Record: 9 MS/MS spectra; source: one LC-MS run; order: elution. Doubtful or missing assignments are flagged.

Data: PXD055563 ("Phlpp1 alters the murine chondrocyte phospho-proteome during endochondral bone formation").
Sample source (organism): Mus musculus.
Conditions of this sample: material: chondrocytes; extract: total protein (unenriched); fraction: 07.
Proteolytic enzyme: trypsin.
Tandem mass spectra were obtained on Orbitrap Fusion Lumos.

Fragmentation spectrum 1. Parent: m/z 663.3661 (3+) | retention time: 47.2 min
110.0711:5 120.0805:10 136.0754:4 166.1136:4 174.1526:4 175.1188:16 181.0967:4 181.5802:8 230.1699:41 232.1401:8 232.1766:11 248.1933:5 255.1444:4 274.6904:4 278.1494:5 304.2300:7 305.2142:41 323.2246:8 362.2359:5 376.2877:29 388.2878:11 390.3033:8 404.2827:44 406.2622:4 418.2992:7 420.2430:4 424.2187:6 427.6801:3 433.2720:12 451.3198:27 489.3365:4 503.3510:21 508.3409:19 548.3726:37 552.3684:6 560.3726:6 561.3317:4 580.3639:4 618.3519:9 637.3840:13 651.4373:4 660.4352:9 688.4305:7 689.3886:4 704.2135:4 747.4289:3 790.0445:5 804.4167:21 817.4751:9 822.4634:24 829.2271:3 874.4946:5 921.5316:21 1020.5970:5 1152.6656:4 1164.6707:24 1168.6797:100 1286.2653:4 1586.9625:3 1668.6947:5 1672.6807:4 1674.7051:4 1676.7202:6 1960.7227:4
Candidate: (tmtpro)-GAAGGADPPTQPDPK(tmtpro) picked at isotope +1
Match confidence: 99%
Mods: a TMTpro tag on the N-terminus and a TMTpro tag on K15
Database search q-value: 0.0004
Peak identities:
110.0711 5 ?
120.0805 10 ?
136.0754 4 ?
166.1136 4 ?
174.1526 4 ?
175.1188 16 ?
181.0967 4 ?
181.5802 8 ?
230.1699 41 ?
232.1401 8 ?
232.1766 11 ?
248.1933 5 ?
255.1444 4 ?
274.6904 4 y(2)²⁺
278.1494 5 ?
304.2300 7 ?
305.2142 41 intact tag
323.2246 8 ?
362.2359 5 b(1)
376.2877 29 ?
388.2878 11 ?
390.3033 8 ?
404.2827 44 ?
406.2622 4 ?
418.2992 7 ?
420.2430 4 ?
424.2187 6 ?
427.6801 3 ?
433.2720 12 b(2)
451.3198 27 y(1)
489.3365 4 ?
503.3510 21 ?
508.3409 19 ?
548.3726 37 y(2)
552.3684 6 ?
560.3726 6 ?
561.3317 4 b(4)
580.3639 4 ?
618.3519 9 b(5)
637.3840 13 ?
651.4373 4 ?
660.4352 9 ?
688.4305 7 ?
689.3886 4 b(6)
704.2135 4 ?
747.4289 3 ?
790.0445 5 ?
804.4167 21 b(7)
817.4751 9 ?
822.4634 24 ?
829.2271 3 ?
874.4946 5 ?
921.5316 21 ?
1020.5970 5 ?
1152.6656 4 ?
1164.6707 24 ?
1168.6797 100 ?
1286.2653 4 ?
1586.9625 3 ?
1668.6947 5 ?
1672.6807 4 ?
1674.7051 4 ?
1676.7202 6 ?
1960.7227 4 ?

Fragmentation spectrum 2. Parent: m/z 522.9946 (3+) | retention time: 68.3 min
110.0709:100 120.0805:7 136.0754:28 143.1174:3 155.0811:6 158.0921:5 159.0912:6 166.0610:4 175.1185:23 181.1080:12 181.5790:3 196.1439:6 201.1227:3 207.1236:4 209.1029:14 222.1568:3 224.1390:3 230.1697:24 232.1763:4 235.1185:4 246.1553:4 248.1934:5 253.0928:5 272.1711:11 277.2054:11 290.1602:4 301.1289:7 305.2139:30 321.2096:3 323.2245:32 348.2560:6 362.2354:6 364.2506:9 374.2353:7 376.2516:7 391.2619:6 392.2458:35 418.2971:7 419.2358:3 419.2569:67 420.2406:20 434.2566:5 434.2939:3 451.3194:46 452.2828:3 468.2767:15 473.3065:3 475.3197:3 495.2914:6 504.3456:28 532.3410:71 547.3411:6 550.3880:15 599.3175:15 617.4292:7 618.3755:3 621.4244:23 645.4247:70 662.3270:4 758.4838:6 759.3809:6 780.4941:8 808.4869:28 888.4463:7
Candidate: (tmtpro)-NIIYHAVK(tmtpro) picked at isotope +1
Match confidence: 50%
Alternative assignments: (tmtpro)-NILYHAVK(tmtpro) picked at isotope +1, 50%
I/L variants: identical fragment masses.
Peak identities for the first candidate:
110.0709 100 imm H
120.0805 7 ?
136.0754 28 imm Y
143.1174 3 ?
155.0811 6 ?
158.0921 5 ?
159.0912 6 ?
166.0610 4 ?
175.1185 23 ?
181.1080 12 internal HA-CO
181.5790 3 ?
196.1439 6 ?
201.1227 3 ?
207.1236 4 ?
209.1029 14 internal HA
222.1568 3 ?
224.1390 3 ?
230.1697 24 ?
232.1763 4 ?
235.1185 4 ?
246.1553 4 ?
248.1934 5 ?
253.0928 5 ?
272.1711 11 ?
277.2054 11 ?
290.1602 4 ?
301.1289 7 internal YH
305.2139 30 intact tag
321.2096 3 ?
323.2245 32 ?
348.2560 6 ?
362.2354 6 ?
364.2506 9 ?
374.2353 7 ?
376.2516 7 ?
391.2619 6 a(1)
392.2458 35 ?
418.2971 7 ?
419.2358 3 ?
419.2569 67 b(1)
420.2406 20 ?
434.2566 5 ?
434.2939 3 y(1)-NH3
451.3194 46 y(1)
452.2828 3 ?
468.2767 15 ?
473.3065 3 ?
475.3197 3 ?
495.2914 6 ?
504.3456 28 a(2)
532.3410 71 b(2)
547.3411 6 ?
550.3880 15 y(2)
599.3175 15 ?
617.4292 7 a(3)
618.3755 3 ?
621.4244 23 y(3)
645.4247 70 b(3)
662.3270 4 ?
758.4838 6 y(4)
759.3809 6 ?
780.4941 8 a(4)
808.4869 28 b(4)
888.4463 7 ?

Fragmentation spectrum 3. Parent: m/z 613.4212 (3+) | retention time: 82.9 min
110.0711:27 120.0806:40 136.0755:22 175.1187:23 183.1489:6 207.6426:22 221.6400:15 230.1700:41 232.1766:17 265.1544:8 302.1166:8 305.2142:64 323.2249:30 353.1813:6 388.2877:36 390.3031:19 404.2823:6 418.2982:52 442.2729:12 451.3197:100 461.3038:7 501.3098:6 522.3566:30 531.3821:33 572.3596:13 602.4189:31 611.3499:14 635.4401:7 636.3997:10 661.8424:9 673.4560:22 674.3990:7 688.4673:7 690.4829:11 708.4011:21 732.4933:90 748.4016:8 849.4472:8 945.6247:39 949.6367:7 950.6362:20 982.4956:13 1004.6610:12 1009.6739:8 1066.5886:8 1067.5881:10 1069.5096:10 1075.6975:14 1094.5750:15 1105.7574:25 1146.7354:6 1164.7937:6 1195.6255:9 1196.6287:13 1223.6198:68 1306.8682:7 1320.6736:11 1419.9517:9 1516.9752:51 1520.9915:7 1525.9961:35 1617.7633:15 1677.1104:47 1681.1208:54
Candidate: (tmtpro)-LLAAK(tmtpro)PLAK(tmtpro) picked at isotope +1
Match confidence: 99%
Mods: a TMTpro tag on the N-terminus, a TMTpro tag on K5 and a TMTpro tag on K9
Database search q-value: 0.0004
Peak identities:
110.0711 27 ?
120.0806 40 ?
136.0755 22 ?
175.1187 23 ?
183.1489 6 ?
207.6426 22 ?
221.6400 15 ?
230.1700 41 ?
232.1766 17 ?
265.1544 8 ?
302.1166 8 ?
305.2142 64 intact tag
323.2249 30 ?
353.1813 6 ?
388.2877 36 ?
390.3031 19 a(1)
404.2823 6 ?
418.2982 52 b(1)
442.2729 12 ?
451.3197 100 y(1)
461.3038 7 ?
501.3098 6 ?
522.3566 30 y(2)
531.3821 33 b(2)
572.3596 13 ?
602.4189 31 b(3)
611.3499 14 ?
635.4401 7 y(3)
636.3997 10 ?
661.8424 9 ?
673.4560 22 b(4)
674.3990 7 ?
688.4673 7 internal LAAK(tmtpro)
690.4829 11 ?
708.4011 21 ?
732.4933 90 y(4)
748.4016 8 ?
849.4472 8 ?
945.6247 39 ?
949.6367 7 ?
950.6362 20 ?
982.4956 13 ?
1004.6610 12 ?
1009.6739 8 ?
1066.5886 8 ?
1067.5881 10 ?
1069.5096 10 ?
1075.6975 14 ?
1094.5750 15 ?
1105.7574 25 b(5)
1146.7354 6 ?
1164.7937 6 y(5)
1195.6255 9 ?
1196.6287 13 ?
1223.6198 68 ?
1306.8682 7 y(7)
1320.6736 11 ?
1419.9517 9 y(8)
1516.9752 51 ?
1520.9915 7 ?
1525.9961 35 ?
1617.7633 15 ?
1677.1104 47 ?
1681.1208 54 ?

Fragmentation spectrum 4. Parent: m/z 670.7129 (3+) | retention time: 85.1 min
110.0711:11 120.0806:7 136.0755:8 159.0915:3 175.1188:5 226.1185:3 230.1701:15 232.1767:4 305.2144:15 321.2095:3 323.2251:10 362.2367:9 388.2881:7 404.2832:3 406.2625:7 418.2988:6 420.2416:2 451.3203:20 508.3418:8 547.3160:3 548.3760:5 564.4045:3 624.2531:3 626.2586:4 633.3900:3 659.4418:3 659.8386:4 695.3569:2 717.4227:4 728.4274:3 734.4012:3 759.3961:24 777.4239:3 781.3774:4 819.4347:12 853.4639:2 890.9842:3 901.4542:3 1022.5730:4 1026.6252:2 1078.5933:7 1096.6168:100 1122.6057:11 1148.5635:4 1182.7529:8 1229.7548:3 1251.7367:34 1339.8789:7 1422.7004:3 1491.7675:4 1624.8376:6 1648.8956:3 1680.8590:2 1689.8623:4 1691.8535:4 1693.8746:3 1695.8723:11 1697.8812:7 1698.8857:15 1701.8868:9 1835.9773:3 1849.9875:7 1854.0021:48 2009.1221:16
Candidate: (tmtpro)-GPGQDPQAALGALGK(tmtpro) plus a sodium ion in place of a proton (+21.982 Da), site not determined
Match confidence: 40%
Peak identities:
110.0711 11 ?
120.0806 7 ?
136.0755 8 ?
159.0915 3 ?
175.1188 5 ?
226.1185 3 ?
230.1701 15 ?
232.1767 4 ?
305.2144 15 intact tag
321.2095 3 ?
323.2251 10 ?
362.2367 9 b(1)
388.2881 7 ?
404.2832 3 ?
406.2625 7 ?
418.2988 6 ?
420.2416 2 ?
451.3203 20 y(1)
508.3418 8 y(2)
547.3160 3 ?
548.3760 5 ?
564.4045 3 ?
624.2531 3 ?
626.2586 4 ?
633.3900 3 ?
659.4418 3 ?
659.8386 4 ?
695.3569 2 ?
717.4227 4 ?
728.4274 3 ?
734.4012 3 ?
759.3961 24 ?
777.4239 3 ?
781.3774 4 b(5)
819.4347 12 ?
853.4639 2 ?
890.9842 3 ?
901.4542 3 ?
1022.5730 4 ?
1026.6252 2 ?
1078.5933 7 ?
1096.6168 100 ?
1122.6057 11 ?
1148.5635 4 b(9)
1182.7529 8 ?
1229.7548 3 y(10)
1251.7367 34 ?
1339.8789 7 ?
1422.7004 3 ?
1491.7675 4 ?
1624.8376 6 ?
1648.8956 3 y(14)
1680.8590 2 ?
1689.8623 4 ?
1691.8535 4 ?
1693.8746 3 ?
1695.8723 11 ?
1697.8812 7 ?
1698.8857 15 ?
1701.8868 9 ?
1835.9773 3 ?
1849.9875 7 ?
1854.0021 48 ?
2009.1221 16 ?

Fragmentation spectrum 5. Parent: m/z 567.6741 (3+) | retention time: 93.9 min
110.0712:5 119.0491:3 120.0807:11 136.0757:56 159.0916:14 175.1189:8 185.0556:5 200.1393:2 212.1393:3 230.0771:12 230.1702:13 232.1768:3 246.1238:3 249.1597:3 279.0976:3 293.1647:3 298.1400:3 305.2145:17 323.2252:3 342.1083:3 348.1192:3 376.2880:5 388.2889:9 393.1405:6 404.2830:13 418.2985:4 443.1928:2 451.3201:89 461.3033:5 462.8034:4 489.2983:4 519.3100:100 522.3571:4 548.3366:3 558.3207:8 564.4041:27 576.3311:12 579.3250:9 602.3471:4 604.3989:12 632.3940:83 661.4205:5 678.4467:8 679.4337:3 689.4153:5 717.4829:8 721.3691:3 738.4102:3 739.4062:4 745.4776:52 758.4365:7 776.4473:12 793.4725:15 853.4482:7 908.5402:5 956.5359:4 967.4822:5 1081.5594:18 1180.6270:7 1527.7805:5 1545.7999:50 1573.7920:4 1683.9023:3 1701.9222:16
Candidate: (tmtpro)-VDILYN(deam)NIK(tmtpro)
Match confidence: 85%
Alternative assignments: (tmtpro)-VDILYNN(deam)IK(tmtpro), 10%
The doubt is over which residue is modified.
Mods: a TMTpro tag on the N-terminus, deamidation on N6 and a TMTpro tag on K9
Error: -0.1 ppm
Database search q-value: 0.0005
Peak identities for the first candidate:
110.0712 5 ?
119.0491 3 ?
120.0807 11 ?
136.0757 56 imm Y
159.0916 14 ?
175.1189 8 ?
185.0556 5 ?
200.1393 2 ?
212.1393 3 ?
230.0771 12 internal N(deam)N
230.1702 13 ?
232.1768 3 ?
246.1238 3 ?
249.1597 3 ?
279.0976 3 internal YN(deam)
293.1647 3 ?
298.1400 3 ?
305.2145 17 intact tag
323.2252 3 ?
342.1083 3 ?
348.1192 3 ?
376.2880 5 a(1)
388.2889 9 ?
393.1405 6 internal YN(deam)N
404.2830 13 b(1)
418.2985 4 ?
443.1928 2 ?
451.3201 89 y(1)
461.3033 5 ?
462.8034 4 ?
489.2983 4 ?
519.3100 100 b(2)
522.3571 4 ?
548.3366 3 ?
558.3207 8 ?
564.4041 27 y(2)
576.3311 12 ?
579.3250 9 ?
602.3471 4 ?
604.3989 12 a(3)
632.3940 83 b(3)
661.4205 5 y(3)-NH3
678.4467 8 y(3)
679.4337 3 ?
689.4153 5 ?
717.4829 8 a(4)
721.3691 3 ?
738.4102 3 ?
739.4062 4 ?
745.4776 52 b(4)
758.4365 7 ?
776.4473 12 y(4)-NH3
793.4725 15 y(4)
853.4482 7 ?
908.5402 5 b(5)
956.5359 4 y(5)
967.4822 5 ?
1081.5594 18 ?
1180.6270 7 ?
1527.7805 5 ?
1545.7999 50 ?
1573.7920 4 ?
1683.9023 3 ?
1701.9222 16 ?

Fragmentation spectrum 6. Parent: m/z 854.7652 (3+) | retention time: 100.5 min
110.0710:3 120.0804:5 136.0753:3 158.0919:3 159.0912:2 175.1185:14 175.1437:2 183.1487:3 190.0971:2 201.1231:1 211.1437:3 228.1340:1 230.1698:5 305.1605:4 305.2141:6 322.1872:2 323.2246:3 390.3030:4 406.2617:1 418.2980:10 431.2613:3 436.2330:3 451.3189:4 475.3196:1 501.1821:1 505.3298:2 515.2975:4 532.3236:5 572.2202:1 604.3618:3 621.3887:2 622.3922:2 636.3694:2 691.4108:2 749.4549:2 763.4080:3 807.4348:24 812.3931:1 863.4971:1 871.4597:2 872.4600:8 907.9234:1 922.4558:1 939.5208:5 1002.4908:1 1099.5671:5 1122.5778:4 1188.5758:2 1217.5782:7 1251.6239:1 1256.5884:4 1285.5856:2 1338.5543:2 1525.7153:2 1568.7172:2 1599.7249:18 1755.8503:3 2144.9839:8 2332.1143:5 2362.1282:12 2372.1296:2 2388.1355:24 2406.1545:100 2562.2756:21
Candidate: (tmtpro)-ISMINNPSQEISDSSTPIFR + a sodium ion in place of a proton (+21.982 Da) (site open)
Match confidence: 90%
Peak identities:
110.0710 3 ?
120.0804 5 imm F
136.0753 3 ?
158.0919 3 y(1)-NH3
159.0912 2 ?
175.1185 14 y(1)
175.1437 2 ?
183.1487 3 ?
190.0971 2 ?
201.1231 1 ?
211.1437 3 ?
228.1340 1 ?
230.1698 5 ?
305.1605 4 y(2)-NH3
305.2141 6 intact tag
322.1872 2 y(2)
323.2246 3 ?
390.3030 4 a(1)
406.2617 1 ?
418.2980 10 b(1)
431.2613 3 ?
436.2330 3 ?
451.3189 4 ?
475.3196 1 ?
501.1821 1 ?
505.3298 2 b(2)
515.2975 4 y(4)-NH3
532.3236 5 y(4)
572.2202 1 ?
604.3618 3 ?
621.3887 2 ?
622.3922 2 ?
636.3694 2 b(3)
691.4108 2 ?
749.4549 2 b(4)
763.4080 3 ?
807.4348 24 y(7)
812.3931 1 ?
863.4971 1 b(5)
871.4597 2 ?
872.4600 8 ?
907.9234 1 ?
922.4558 1 y(8)
939.5208 5 ?
1002.4908 1 ?
1099.5671 5 ?
1122.5778 4 y(10)
1188.5758 2 ?
1217.5782 7 ?
1251.6239 1 ?
1256.5884 4 ?
1285.5856 2 ?
1338.5543 2 ?
1525.7153 2 ?
1568.7172 2 y(14)-NH3
1599.7249 18 ?
1755.8503 3 b(13)
2144.9839 8 y(19)
2332.1143 5 ?
2362.1282 12 ?
2372.1296 2 ?
2388.1355 24 ?
2406.1545 100 ?
2562.2756 21 precursor

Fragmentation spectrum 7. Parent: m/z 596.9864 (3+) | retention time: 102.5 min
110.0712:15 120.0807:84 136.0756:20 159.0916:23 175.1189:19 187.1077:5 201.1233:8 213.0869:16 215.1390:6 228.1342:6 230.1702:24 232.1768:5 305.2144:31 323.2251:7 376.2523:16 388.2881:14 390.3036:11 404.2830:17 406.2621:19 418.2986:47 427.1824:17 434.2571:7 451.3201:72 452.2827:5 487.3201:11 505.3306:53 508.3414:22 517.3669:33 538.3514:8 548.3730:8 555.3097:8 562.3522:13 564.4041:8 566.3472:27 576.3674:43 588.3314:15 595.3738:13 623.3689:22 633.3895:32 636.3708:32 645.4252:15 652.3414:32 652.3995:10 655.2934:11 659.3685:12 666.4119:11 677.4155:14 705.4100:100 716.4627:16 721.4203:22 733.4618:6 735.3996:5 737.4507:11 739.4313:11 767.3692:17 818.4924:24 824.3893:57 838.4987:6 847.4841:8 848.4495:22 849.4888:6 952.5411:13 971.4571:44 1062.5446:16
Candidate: (tmtpro)-TVAEIFGN(deam)SNYLR
Match confidence: 98%
Mods: a TMTpro tag on the N-terminus and deamidation on N8
Error: -0.3 ppm
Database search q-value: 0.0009
Peak identities:
110.0712 15 ?
120.0807 84 imm F
136.0756 20 imm Y
159.0916 23 ?
175.1189 19 y(1)
187.1077 5 ?
201.1233 8 ?
213.0869 16 ?
215.1390 6 ?
228.1342 6 ?
230.1702 24 ?
232.1768 5 ?
305.2144 31 intact tag
323.2251 7 ?
376.2523 16 ?
388.2881 14 ?
390.3036 11 ?
404.2830 17 ?
406.2621 19 b(1)
418.2986 47 ?
427.1824 17 ?
434.2571 7 ?
451.3201 72 ?
452.2827 5 ?
487.3201 11 b(2)-H2O
505.3306 53 b(2)
508.3414 22 ?
517.3669 33 ?
538.3514 8 ?
548.3730 8 a(3)
555.3097 8 ?
562.3522 13 ?
564.4041 8 ?
566.3472 27 ?
576.3674 43 b(3)
588.3314 15 ?
595.3738 13 ?
623.3689 22 ?
633.3895 32 ?
636.3708 32 ?
645.4252 15 ?
652.3414 32 y(5)
652.3995 10 ?
655.2934 11 ?
659.3685 12 ?
666.4119 11 ?
677.4155 14 a(4)
705.4100 100 b(4)
716.4627 16 ?
721.4203 22 ?
733.4618 6 ?
735.3996 5 ?
737.4507 11 ?
739.4313 11 ?
767.3692 17 y(6)
818.4924 24 b(5)
824.3893 57 y(7)
838.4987 6 ?
847.4841 8 ?
848.4495 22 ?
849.4888 6 ?
952.5411 13 ?
971.4571 44 y(8)
1062.5446 16 ?

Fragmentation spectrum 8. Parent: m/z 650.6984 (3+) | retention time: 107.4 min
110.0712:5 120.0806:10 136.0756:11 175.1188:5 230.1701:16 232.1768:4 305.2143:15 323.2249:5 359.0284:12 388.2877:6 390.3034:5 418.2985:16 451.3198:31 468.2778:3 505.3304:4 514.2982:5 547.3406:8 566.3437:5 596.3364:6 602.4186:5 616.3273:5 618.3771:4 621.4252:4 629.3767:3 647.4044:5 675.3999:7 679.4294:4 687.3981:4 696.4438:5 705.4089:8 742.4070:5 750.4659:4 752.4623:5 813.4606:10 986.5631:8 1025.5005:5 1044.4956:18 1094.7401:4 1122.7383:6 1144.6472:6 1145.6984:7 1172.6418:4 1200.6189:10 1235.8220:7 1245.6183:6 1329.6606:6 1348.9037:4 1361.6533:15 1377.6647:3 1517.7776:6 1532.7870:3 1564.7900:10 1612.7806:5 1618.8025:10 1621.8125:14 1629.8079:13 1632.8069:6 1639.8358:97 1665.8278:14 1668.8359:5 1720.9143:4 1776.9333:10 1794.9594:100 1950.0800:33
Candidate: (tmtpro)-LEQLFQDEVAK(tmtpro) plus a sodium ion in place of a proton (+21.982 Da), site not determined
Match confidence: 90%
Peak identities:
110.0712 5 ?
120.0806 10 imm F
136.0756 11 ?
175.1188 5 ?
230.1701 16 ?
232.1768 4 ?
305.2143 15 intact tag
323.2249 5 ?
359.0284 12 ?
388.2877 6 ?
390.3034 5 a(1)
418.2985 16 b(1)
451.3198 31 y(1)
468.2778 3 ?
505.3304 4 y(2)-NH3
514.2982 5 ?
547.3406 8 b(2)
566.3437 5 ?
596.3364 6 ?
602.4186 5 ?
616.3273 5 ?
618.3771 4 ?
621.4252 4 y(3)
629.3767 3 ?
647.4044 5 a(3)
675.3999 7 b(3)
679.4294 4 ?
687.3981 4 ?
696.4438 5 ?
705.4089 8 ?
742.4070 5 ?
750.4659 4 y(4)
752.4623 5 ?
813.4606 10 ?
986.5631 8 ?
1025.5005 5 ?
1044.4956 18 ?
1094.7401 4 ?
1122.7383 6 ?
1144.6472 6 ?
1145.6984 7 ?
1172.6418 4 ?
1200.6189 10 b(7)
1235.8220 7 ?
1245.6183 6 ?
1329.6606 6 b(8)
1348.9037 4 ?
1361.6533 15 ?
1377.6647 3 ?
1517.7776 6 ?
1532.7870 3 y(10)
1564.7900 10 ?
1612.7806 5 ?
1618.8025 10 ?
1621.8125 14 ?
1629.8079 13 ?
1632.8069 6 ?
1639.8358 97 ?
1665.8278 14 ?
1668.8359 5 ?
1720.9143 4 ?
1776.9333 10 ?
1794.9594 100 ?
1950.0800 33 precursor

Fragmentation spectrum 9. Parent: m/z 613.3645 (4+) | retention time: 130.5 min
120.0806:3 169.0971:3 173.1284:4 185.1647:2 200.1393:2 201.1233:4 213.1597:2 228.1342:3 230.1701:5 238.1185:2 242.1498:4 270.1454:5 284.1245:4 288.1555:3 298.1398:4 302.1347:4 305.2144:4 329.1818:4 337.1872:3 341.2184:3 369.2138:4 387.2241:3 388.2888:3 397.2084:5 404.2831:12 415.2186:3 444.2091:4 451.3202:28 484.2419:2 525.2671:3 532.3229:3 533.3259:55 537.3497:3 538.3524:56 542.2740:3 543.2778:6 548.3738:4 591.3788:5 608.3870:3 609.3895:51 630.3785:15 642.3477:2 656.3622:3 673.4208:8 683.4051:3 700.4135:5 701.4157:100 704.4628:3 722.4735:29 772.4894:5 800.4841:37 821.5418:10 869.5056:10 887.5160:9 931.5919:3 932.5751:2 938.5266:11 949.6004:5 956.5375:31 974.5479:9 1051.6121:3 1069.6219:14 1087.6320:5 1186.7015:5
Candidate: (tmtpro)-VEPAVSSIVN(deam)SIQVLASK(tmtpro)
Match confidence: 95%
Mods: a TMTpro tag on the N-terminus, deamidation on N10 and a TMTpro tag on K18
Error: +0.0 ppm
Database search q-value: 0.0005
Peak identities:
120.0806 3 ?
169.0971 3 internal PA
173.1284 4 internal SI-CO
185.1647 2 internal IV-CO
200.1393 2 internal QV-CO
201.1233 4 internal SI
213.1597 2 internal IV
228.1342 3 internal QV
230.1701 5 ?
238.1185 2 ?
242.1498 4 internal IQ
270.1454 5 internal SSI-H2O
284.1245 4 internal VN(deam)S-H2O
288.1555 3 internal SSI
298.1398 4 internal EPA
302.1347 4 internal VN(deam)S
305.2144 4 intact tag
329.1818 4 internal SIQ
337.1872 3 ?
341.2184 3 internal IQV
369.2138 4 ?
387.2241 3 internal VSSI
388.2888 3 ?
397.2084 5 internal EPAV
404.2831 12 b(1)
415.2186 3 internal SIVN(deam)
444.2091 4 internal N(deam)SIQ
451.3202 28 y(1)
484.2419 2 ?
525.2671 3 ?
532.3229 3 ?
533.3259 55 b(2)
537.3497 3 ?
538.3524 56 y(2)
542.2740 3 ?
543.2778 6 ?
548.3738 4 ?
591.3788 5 y(3)-H2O
608.3870 3 ?
609.3895 51 y(3)
630.3785 15 b(3)
642.3477 2 ?
656.3622 3 ?
673.4208 8 a(4)
683.4051 3 b(4)-H2O
700.4135 5 ?
701.4157 100 b(4)
704.4628 3 y(4)-H2O
722.4735 29 y(4)
772.4894 5 a(5)
800.4841 37 b(5)
821.5418 10 y(5)
869.5056 10 b(6)-H2O
887.5160 9 b(6)
931.5919 3 y(6)-H2O
932.5751 2 y(6)-NH3
938.5266 11 ?
949.6004 5 y(6)
956.5375 31 b(7)-H2O
974.5479 9 b(7)
1051.6121 3 ?
1069.6219 14 b(8)-H2O
1087.6320 5 b(8)
1186.7015 5 b(9)